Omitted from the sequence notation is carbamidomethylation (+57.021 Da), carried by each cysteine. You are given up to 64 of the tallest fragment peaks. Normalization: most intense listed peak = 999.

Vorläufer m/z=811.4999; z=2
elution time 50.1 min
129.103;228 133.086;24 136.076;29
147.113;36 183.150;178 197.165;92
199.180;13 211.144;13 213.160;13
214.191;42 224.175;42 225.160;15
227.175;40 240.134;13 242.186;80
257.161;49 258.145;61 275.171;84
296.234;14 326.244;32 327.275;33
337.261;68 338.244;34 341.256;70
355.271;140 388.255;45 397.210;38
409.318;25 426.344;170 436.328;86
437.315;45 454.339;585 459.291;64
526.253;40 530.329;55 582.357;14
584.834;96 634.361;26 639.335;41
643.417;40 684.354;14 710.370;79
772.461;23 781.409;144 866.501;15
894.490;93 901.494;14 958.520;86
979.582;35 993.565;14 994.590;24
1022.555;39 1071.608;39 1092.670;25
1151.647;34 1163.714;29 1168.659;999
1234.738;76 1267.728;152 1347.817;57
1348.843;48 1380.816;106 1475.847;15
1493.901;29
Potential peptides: {"KLIVPLGEELAAIQK": "very strong"}
Monoisotopic mass: 1620.9814 Da | Explained intensity: 85% | Protein match: Fanconi anemia group M protein (FANCM, Q8IYD8) | Organism: Homo sapiens | Order not fixed by the main ion series: none
Matched peaks: {"129.103": "y1-H2O", "147.113": "y1", "183.150": "int. PL-CO", "199.180": "int. LI-CO", "211.144": "int. PL", "213.160": "int. IV", "214.191": "a2", "224.175": "b2-H2O", "225.160": "b2-NH3", "227.175": "int. LI", "242.186": "b2", "257.161": "y2-H2O", "258.145": "y2-NH3", "275.171": "y2", "326.244": "int. LIV", "327.275": "a3", "337.261": "b3-H2O", "338.244": "b3-NH3", "355.271": "b3", "388.255": "y3", "397.210": "int. PLGE", "426.344": "a4", "436.328": "b4-H2O", "437.315": "b4-NH3", "454.339": "b4", "459.291": "y4", "526.253": "int. PLGEE", "530.329": "y5", "582.357": "b11++", "584.834": "y11++", "634.361": "y12++", "639.335": "int. PLGEEL", "643.417": "y6", "772.461": "y7", "901.494": "y8", "958.520": "y9", "979.582": "b9", "1071.608": "y10", "1092.670": "b10", "1151.647": "y11-NH3", "1163.714": "b11", "1168.659": "y11", "1234.738": "b12", "1267.728": "y12", "1347.817": "b13", "1380.816": "y13", "1493.901": "y14"}

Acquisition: Source organism: Homo sapiens. Frag. method: HCD.